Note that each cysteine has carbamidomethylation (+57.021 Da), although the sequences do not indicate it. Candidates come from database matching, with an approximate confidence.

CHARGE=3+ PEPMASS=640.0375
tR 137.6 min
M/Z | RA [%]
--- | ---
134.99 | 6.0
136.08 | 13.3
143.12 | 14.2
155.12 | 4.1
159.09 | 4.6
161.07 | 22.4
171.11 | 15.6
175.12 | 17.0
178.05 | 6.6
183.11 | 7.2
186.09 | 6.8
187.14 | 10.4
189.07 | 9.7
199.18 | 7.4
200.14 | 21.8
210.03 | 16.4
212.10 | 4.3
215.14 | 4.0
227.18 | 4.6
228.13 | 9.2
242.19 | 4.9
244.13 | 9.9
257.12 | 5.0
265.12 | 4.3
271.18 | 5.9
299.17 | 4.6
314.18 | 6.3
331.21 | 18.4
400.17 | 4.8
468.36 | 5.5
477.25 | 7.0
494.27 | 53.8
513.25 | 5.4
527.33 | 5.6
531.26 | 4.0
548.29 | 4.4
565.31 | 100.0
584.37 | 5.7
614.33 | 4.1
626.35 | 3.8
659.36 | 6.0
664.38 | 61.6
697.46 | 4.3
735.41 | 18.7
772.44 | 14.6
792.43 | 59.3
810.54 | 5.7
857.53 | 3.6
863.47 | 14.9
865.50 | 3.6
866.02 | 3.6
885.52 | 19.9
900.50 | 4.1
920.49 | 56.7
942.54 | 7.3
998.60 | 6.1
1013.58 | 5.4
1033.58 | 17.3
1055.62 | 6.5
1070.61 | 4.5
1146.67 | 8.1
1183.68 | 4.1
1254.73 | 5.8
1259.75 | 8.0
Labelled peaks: imm Y at 136.08, int LG-CO at 143.12, a2 at 161.07, int LG at 171.11, y1 at 175.12, int GAG at 186.09, b2 at 189.07, int LL-CO at 199.18, int LL at 227.18, int GAV at 228.13, int LK at 242.19, int GAGA at 257.12, int LGAG at 299.17, y3-NH3 at 314.18, y3 at 331.21, b5-H2O at 400.17, int LKLL at 468.36, y4-NH3 at 477.25, y4 at 494.27, b6-H2O at 513.25, b6 at 531.26, y5-NH3 at 548.29, y5 at 565.31, b7 at 659.36, y6 at 664.38, y7 at 735.41, b8 at 772.44, y8 at 792.43, a9 at 857.53, y9 at 863.47, b9 at 885.52, y10 at 920.49, b10 at 998.60, y11 at 1033.58, b11 at 1055.62, y12 at 1146.67, b13 at 1183.68, b14 at 1254.73, y13 at 1259.75
Candidate: GMGTALKLLLGAGAVAYGVR
How sure: 99%
Alternative assignments: none close
Precursor error: +1.9 ppm
Backbone bonds with an ion: 14 of 19
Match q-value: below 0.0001
Order taken from the database: G1-M2, G3-L6, G18-V19

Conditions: Organisms in this study: Homo sapiens and Mus musculus. The protease used was trypsin. For these measurements the instrument was Q Exactive.